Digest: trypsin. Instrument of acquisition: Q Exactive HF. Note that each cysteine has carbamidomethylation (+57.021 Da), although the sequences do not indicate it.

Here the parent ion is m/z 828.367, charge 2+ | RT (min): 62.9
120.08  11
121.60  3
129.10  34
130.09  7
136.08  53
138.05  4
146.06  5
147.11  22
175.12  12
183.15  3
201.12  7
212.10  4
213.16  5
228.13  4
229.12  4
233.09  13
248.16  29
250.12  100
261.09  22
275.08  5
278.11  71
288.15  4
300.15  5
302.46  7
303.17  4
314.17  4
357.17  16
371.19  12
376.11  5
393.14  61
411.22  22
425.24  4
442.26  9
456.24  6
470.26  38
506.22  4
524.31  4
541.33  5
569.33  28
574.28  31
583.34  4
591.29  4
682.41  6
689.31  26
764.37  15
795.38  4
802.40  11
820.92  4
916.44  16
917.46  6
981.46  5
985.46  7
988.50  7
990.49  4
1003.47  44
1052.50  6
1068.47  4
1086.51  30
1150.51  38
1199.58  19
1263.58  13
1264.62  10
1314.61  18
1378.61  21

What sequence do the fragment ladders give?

The precursor at m/z 828.367, charge 2+, has a neutral mass of 1654.719 Da.

y series read C-terminus first; origin at water plus a proton (19.018):
y1 147.11: +128.09 = K
y2 248.16: +101.05 = T
y3 411.22: +163.06 = Y
y4 574.28: +163.06 = Y
y5 689.31: +115.03 = D
y6 802.40: +113.09 = L/I
y7 916.44: +114.04 = N
y8 1003.47: +87.03 = S
y9 1150.51: +147.04 = M(+15.99)
y10 1263.58: +113.07 = L/I
y11 1378.61: +115.03 = D
MH+ exceeds the last y ion by 277.12, corresponding to a gap that may be N + Y (this step gives no order)

The b series is read from the N-terminus and starts from a proton (1.007):
b2 278.11: +277.10 = a gap that may be N + Y (this step gives no order)
b3 393.14: +115.03 = D
b4 506.22: +113.08 = L/I

Result: (277.10 Da)DLM[Oxidation]SNLDYYTK, incomplete where a mass is shown. Leu and Ile weigh the same, so both are written L.

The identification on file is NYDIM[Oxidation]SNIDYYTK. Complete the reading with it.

NY accounts for the 277.10 gap (calc. 277.106).
Its calculated mass is 1654.718 Da, and the precursor gives 1654.719.

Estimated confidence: secure, 99%
Identified fragments:
y1-H2O: 129.10
y1-NH3: 130.09
imm(Y): 136.08
y1: 147.11
DI-CO internal: 201.12
NI internal: 228.13
DI internal: 229.12
y2: 248.16
a2: 250.12
b2-NH3: 261.09
b2: 278.11
b3-NH3: 376.11
b3: 393.14
y3: 411.22
b4: 506.22
y4: 574.28
y5: 689.31
y6: 802.40
y7: 916.44
y8-H2O: 985.46
y8: 1003.47
y9-CH4SO: 1086.51
y9: 1150.51
y10-CH4SO: 1199.58
y10: 1263.58
y11-CH4SO: 1314.61
y11: 1378.61